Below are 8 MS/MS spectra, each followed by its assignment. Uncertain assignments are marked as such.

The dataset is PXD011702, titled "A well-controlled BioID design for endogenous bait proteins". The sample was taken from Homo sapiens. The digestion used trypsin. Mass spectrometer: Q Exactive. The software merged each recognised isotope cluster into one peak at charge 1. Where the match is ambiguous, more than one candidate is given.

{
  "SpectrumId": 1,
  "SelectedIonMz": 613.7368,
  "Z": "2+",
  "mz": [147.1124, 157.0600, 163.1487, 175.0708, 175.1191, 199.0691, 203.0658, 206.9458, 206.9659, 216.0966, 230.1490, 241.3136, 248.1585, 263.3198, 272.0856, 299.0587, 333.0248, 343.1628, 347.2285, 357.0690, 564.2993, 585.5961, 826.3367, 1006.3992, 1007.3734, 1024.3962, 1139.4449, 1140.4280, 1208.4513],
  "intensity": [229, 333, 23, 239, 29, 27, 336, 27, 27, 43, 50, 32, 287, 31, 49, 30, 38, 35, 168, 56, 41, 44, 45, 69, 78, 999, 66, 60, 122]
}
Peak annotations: nothing assigned
Match: unidentified

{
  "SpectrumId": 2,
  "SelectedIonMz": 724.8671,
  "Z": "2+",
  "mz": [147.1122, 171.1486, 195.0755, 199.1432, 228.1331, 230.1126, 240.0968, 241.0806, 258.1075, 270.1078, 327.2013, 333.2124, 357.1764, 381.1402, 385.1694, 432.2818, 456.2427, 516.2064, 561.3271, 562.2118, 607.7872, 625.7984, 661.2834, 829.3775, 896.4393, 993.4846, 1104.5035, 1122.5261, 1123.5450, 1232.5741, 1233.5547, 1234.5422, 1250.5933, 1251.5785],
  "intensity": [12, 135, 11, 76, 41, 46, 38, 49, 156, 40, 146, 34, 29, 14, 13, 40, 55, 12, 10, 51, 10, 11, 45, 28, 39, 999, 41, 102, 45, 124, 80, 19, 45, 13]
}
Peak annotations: y(1) (147.1122), a(2) (171.1486), b(2) (199.1432), int. VQ (228.1331), int. QE-28 (230.1126), int. QE-18 (240.0968), int. QE (258.1075), int. PGD (270.1078), b(3) (327.2013), y(3) (333.2124), int. VQE (357.1764), y(4) (432.2818), b(4) (456.2427), y(5) (561.3271), int. PGDYE (562.2118), y(11)^2+ (625.7984), int. PGDYEV (661.2834), y(8) (896.4393), y(9) (993.4846), y(10) (1122.5261), y(11)-18 (1232.5741), y(11)-17 (1233.5547), y(11) (1250.5933)
Match: VVQEPGDYEVSVK
Chance of being right: 0.99
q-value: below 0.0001; Source protein: Filamin-A (FLNA, P21333); Residues: 2298-2310; Species: Homo sapiens

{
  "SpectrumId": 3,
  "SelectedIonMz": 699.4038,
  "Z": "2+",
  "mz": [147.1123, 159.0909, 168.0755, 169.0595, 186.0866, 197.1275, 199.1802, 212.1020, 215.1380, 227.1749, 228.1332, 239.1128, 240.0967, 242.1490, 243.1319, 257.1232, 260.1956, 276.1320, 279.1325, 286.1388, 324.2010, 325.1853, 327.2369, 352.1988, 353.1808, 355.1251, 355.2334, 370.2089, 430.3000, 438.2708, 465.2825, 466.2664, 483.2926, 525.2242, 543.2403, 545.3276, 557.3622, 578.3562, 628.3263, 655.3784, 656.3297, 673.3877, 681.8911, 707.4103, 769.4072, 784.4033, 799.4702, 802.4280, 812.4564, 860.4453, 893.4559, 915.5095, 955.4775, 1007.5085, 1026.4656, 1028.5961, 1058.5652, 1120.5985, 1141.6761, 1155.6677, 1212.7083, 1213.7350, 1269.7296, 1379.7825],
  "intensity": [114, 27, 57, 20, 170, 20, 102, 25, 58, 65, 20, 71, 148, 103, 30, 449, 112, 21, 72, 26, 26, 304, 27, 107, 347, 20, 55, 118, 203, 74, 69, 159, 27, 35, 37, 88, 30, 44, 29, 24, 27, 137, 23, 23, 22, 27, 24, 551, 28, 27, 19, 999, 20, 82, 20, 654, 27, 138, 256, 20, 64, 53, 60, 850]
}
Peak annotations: y(1) (147.1123), b(2)-18 (168.0755), b(2)-17 (169.0595), b(2) (186.0866), int. LL-28 (199.1802), int. LE-28 (215.1380), int. LL (227.1749), b(3)-18 (239.1128), b(3)-17 (240.0967), int. GAL (242.1490), int. LE (243.1319), b(3) (257.1232), y(2) (260.1956), int. DGI (286.1388), b(4)-18 (352.1988), b(4)-17 (353.1808), int. GALL (355.2334), b(4) (370.2089), y(4) (430.3000), b(5)-18 (465.2825), b(5)-17 (466.2664), b(5) (483.2926), y(5) (545.3276), y(6)-18 (655.3784), y(6) (673.3877), b(7)-18 (707.4103), y(7) (802.4280), y(8) (915.5095), b(10)-18 (1007.5085), y(9) (1028.5961), b(11)-18 (1120.5985), y(10) (1141.6761), y(11) (1212.7083), y(12) (1269.7296)
Match: QGALLLEQDGIIK
Chance of being right: 0.99
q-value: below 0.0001; Source protein: Bifunctional ligase/repressor BirA (birA, P06709); Residues: 295-307; Species: Escherichia coli

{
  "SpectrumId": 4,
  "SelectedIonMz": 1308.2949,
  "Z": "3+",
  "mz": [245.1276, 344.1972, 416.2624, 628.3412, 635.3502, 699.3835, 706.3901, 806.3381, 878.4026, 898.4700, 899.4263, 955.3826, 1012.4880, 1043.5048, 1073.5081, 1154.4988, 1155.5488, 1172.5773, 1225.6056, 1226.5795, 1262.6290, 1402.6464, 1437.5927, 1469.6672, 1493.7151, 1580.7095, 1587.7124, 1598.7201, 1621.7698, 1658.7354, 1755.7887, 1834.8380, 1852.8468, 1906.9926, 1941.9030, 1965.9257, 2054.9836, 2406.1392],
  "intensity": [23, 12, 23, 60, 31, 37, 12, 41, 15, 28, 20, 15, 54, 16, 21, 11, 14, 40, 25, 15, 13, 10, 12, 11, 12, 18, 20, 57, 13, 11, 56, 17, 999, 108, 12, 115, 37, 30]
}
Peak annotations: y(3) (416.2624), y(5) (628.3412), y(6) (699.3835), y(16)^2+ (878.4026), y(8) (898.4700), b(9) (899.4263), b(10) (1012.4880), b(12) (1225.6056), b(14) (1469.6672), b(15)-18 (1580.7095), y(14) (1587.7124), b(15) (1598.7201), y(15) (1658.7354), y(16) (1755.7887), y(17)-18 (1834.8380), y(17) (1852.8468), y(18) (1965.9257)
Match: VEEADGGLQINVDEEP[Oxidation]FVLPPAGEMEQDAQAPDLQR
Chance of being right: 0.90
Source protein: 28S rRNA (cytosine(4447)-C(5))-methyltransferase (NOP2, P46087); Residues: 203-238; Species: Homo sapiens

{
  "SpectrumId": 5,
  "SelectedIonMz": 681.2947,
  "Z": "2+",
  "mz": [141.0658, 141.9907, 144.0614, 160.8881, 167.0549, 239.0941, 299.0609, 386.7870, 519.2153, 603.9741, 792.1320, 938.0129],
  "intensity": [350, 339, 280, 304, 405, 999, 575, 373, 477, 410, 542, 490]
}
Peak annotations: nothing assigned
Match: unassigned

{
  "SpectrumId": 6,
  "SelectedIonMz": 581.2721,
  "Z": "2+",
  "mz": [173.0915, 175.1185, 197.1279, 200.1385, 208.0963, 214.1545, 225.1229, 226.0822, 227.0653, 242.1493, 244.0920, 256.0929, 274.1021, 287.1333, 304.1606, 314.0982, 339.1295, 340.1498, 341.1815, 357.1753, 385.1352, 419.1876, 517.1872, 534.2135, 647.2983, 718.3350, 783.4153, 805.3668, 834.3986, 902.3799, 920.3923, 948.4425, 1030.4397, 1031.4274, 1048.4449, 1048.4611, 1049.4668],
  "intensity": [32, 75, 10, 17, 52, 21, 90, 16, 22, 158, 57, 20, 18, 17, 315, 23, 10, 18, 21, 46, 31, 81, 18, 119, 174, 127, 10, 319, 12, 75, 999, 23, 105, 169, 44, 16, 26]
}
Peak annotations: y(1) (175.1185), a(2) (214.1545), b(2)-17 (225.1229), b(2) (242.1493), int. QD (244.0920), int. DSA-18 (256.0929), int. DSA (274.1021), y(2)-17 (287.1333), y(2) (304.1606), b(3)-17 (340.1498), b(3) (357.1753), y(3) (419.1876), y(4)-17 (517.1872), y(4) (534.2135), y(5) (647.2983), y(6) (718.3350), y(7) (805.3668), y(8)-18 (902.3799), y(8) (920.3923), y(9)-18 (1030.4397), y(9)-17 (1031.4274), y(9) (1048.4611)
Match: LQDSALDDER
Chance of being right: 0.99
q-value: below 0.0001; Source protein: GRB10-interacting GYF protein 2 (GIGYF2, Q6Y7W6); Residues: 502-511; Species: Homo sapiens

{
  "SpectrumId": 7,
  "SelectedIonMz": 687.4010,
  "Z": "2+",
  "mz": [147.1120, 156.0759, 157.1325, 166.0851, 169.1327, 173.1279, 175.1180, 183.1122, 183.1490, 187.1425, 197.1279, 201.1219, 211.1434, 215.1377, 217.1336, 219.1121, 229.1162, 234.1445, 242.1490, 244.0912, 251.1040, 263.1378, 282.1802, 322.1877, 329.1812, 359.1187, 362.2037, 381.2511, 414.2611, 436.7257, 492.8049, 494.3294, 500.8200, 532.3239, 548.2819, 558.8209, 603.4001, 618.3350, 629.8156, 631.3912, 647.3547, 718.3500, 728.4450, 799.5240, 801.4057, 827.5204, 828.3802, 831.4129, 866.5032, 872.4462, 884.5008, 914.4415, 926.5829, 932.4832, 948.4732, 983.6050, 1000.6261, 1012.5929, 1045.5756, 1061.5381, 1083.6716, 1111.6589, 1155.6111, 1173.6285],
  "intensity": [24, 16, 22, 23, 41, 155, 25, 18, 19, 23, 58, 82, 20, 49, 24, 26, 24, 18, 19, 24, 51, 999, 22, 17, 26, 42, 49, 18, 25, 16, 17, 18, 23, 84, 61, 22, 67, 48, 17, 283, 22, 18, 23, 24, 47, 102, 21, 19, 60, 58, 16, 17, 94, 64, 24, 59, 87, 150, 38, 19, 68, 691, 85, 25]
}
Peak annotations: y(1) (166.0851), a(2) (169.1327), int. PL-28 (183.1490), b(2) (197.1279), int. PL (211.1434), y(2) (263.1378), int. PLA (282.1802), int. ALH (322.1877), b(4) (381.2511), b(8)^2+ (414.2611), b(5) (494.3294), int. PLALH (532.3239), a(6) (603.4001), b(6) (631.3912), b(7) (728.4450), b(8) (827.5204), b(9) (926.5829), b(10) (983.6050), a(11) (1083.6716), b(11) (1111.6589)
Match: VPLALHPVVGQPF
Chance of being right: 0.99
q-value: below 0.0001; Source protein: Cyclin-dependent kinase 12 (CDK12, Q9NYV4); Residues: 1408-1420; Species: Homo sapiens

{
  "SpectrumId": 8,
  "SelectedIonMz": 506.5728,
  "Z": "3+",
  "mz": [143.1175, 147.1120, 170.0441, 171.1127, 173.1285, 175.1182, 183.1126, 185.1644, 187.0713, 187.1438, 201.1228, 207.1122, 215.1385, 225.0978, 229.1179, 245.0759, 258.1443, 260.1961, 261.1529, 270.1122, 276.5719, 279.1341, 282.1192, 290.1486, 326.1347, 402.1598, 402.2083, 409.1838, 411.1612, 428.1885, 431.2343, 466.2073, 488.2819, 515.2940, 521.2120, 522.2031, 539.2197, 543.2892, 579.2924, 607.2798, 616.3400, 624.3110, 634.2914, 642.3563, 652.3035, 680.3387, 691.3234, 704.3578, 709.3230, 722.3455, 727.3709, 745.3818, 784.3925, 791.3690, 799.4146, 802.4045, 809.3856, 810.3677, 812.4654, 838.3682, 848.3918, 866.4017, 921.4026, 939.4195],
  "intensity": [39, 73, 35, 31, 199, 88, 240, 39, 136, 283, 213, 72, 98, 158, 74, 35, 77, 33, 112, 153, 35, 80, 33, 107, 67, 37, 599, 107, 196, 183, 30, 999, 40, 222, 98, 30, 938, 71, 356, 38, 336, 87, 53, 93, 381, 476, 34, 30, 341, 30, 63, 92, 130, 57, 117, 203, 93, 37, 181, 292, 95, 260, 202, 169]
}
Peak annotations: int. LG-28 (143.1175), int. LG (171.1127), y(1) (175.1182), int. GE (187.0713), int. TL-28 (187.1438), int. TL (215.1385), b(2) (225.0978), b(5)^2+ (270.1122), b(3) (282.1192), y(5)^2+ (290.1486), int. SGEQ (402.1598), y(4)-64 (402.2083), y(3) (409.1838), b(4) (411.1612), y(4) (466.2073), y(5)-64 (515.2940), b(5)-18 (521.2120), b(5) (539.2197), y(5) (579.2924), y(6)-64 (616.3400), a(6) (624.3110), b(6)-18 (634.2914), b(6) (652.3035), y(6) (680.3387), b(7) (709.3230), y(7)-64 (745.3818), y(7)-18 (791.3690), y(8)-64 (802.4045), y(7) (809.3856), a(8) (810.3677), b(8) (838.3682), y(8)-18 (848.3918), y(8) (866.4017), b(9)-18 (921.4026), b(9) (939.4195)
Match: HSGEQLGETLGM[Oxidation]SR
Chance of being right: 0.99
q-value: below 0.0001; Source protein: Bifunctional ligase/repressor BirA (birA, P06709); Residues: 20-33; Species: Escherichia coli